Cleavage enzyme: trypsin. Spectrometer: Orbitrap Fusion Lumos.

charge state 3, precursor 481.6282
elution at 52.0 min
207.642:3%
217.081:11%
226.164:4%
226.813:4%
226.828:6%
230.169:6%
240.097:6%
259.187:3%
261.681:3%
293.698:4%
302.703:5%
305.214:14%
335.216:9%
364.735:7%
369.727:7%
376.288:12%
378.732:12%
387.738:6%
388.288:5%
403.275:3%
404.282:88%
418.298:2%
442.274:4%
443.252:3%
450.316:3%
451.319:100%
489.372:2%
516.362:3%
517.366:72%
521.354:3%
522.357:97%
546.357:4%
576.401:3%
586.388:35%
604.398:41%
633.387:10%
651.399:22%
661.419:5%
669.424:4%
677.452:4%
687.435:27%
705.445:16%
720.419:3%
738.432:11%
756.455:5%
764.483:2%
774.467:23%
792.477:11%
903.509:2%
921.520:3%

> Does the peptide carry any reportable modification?
Yes, modified as follows: a TMTpro tag on the N-terminus and a TMTpro tag on K8.

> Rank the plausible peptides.
(tmtpro)-VLSTSEAK(tmtpro)
Confidence: 99%
Alternatives: none

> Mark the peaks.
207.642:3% [none]
217.081:11% [SE internal]
226.164:4% [y1(2+)]
226.813:4% [none]
226.828:6% [none]
230.169:6% [none]
240.097:6% [none]
259.187:3% [none]
261.681:3% [y2(2+)]
293.698:4% [none]
302.703:5% [none]
305.214:14% [cleaved tag]
335.216:9% [none]
364.735:7% [none]
369.727:7% [none]
376.288:12% [a1]
378.732:12% [none]
387.738:6% [none]
388.288:5% [none]
403.275:3% [none]
404.282:88% [b1]
418.298:2% [none]
442.274:4% [none]
443.252:3% [none]
450.316:3% [none]
451.319:100% [y1]
489.372:2% [a2]
516.362:3% [none]
517.366:72% [b2]
521.354:3% [none]
522.357:97% [y2]
546.357:4% [none]
576.401:3% [a3]
586.388:35% [b3-H2O]
604.398:41% [b3]
633.387:10% [y3-H2O]
651.399:22% [y3]
661.419:5% [none]
669.424:4% [none]
677.452:4% [a4]
687.435:27% [b4-H2O]
705.445:16% [b4]
720.419:3% [y4-H2O]
738.432:11% [y4]
756.455:5% [none]
764.483:2% [a5]
774.467:23% [b5-H2O]
792.477:11% [b5]
903.509:2% [b6-H2O]
921.520:3% [b6]